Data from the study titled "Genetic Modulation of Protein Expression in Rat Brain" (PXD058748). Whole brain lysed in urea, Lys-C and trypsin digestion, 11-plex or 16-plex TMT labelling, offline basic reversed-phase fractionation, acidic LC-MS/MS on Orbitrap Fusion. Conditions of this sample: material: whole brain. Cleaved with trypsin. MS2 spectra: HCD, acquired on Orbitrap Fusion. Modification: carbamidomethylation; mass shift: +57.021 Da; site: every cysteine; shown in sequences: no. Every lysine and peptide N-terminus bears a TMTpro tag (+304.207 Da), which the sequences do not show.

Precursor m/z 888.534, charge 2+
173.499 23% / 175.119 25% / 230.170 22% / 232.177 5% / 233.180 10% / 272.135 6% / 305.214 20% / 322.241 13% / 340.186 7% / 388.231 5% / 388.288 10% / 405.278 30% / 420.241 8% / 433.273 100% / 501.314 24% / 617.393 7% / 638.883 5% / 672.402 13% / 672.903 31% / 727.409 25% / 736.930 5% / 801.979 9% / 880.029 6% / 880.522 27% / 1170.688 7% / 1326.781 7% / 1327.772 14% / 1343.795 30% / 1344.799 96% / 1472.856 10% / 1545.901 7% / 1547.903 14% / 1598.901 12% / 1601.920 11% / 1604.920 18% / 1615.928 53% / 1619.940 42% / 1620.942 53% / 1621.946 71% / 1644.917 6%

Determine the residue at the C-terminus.
Residue: arginine (R).

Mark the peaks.
433.273 b1, 1343.795 y9, 405.278 a1, 727.409 y6, 175.119 y1, 501.314 y4, 305.214 intact tag, 672.402 y9^2, 1326.781 y9-17, 617.393 int. PSK, 340.186 int. PEI, 880.029 precursor-17^2, 272.135 y2-17, 388.231 y3

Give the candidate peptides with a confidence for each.
QPSKPEIVNR (99%)